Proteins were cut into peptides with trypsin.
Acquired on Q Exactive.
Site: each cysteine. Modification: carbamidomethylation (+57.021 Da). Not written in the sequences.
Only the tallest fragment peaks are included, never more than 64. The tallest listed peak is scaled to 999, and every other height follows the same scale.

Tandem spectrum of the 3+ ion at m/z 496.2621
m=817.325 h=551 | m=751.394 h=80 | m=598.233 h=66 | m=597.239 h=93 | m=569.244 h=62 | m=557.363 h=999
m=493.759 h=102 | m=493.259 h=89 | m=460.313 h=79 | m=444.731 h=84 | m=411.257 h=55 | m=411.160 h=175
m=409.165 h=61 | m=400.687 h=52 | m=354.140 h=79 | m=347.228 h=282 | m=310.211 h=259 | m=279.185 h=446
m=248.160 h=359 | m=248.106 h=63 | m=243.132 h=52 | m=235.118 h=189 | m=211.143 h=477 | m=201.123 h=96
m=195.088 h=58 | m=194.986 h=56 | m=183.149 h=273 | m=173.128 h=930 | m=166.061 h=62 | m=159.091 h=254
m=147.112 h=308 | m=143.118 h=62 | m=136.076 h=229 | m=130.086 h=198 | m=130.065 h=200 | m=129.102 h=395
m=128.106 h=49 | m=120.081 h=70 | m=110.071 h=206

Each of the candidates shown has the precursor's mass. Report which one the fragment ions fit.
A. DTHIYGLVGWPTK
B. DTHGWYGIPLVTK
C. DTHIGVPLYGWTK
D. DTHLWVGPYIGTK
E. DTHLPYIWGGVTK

B
b and y ions that find a matching peak: 3 for A, 11 for B, 3 for C, 3 for D and 4 for E.

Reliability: high
Peak identities: 557.363 (y5), 173.128 (VT-CO internal), 817.325 (b7), 211.143 (IP internal), 279.185 (y5++), 129.102 (y1-H2O), 248.160 (y2), 147.112 (y1), 347.228 (y3), 183.149 (IP-CO internal), 310.211 (PLV internal), 159.091 (W immonium), 136.076 (Y immonium), 110.071 (H immonium), 130.086 (y1-NH3), 411.160 (b4), 201.123 (VT internal), 597.239 (b5), 460.313 (y4), 354.140 (b3), 569.244 (a5), 409.165 (b7++), 195.088 (HG internal), 411.257 (PLVT internal)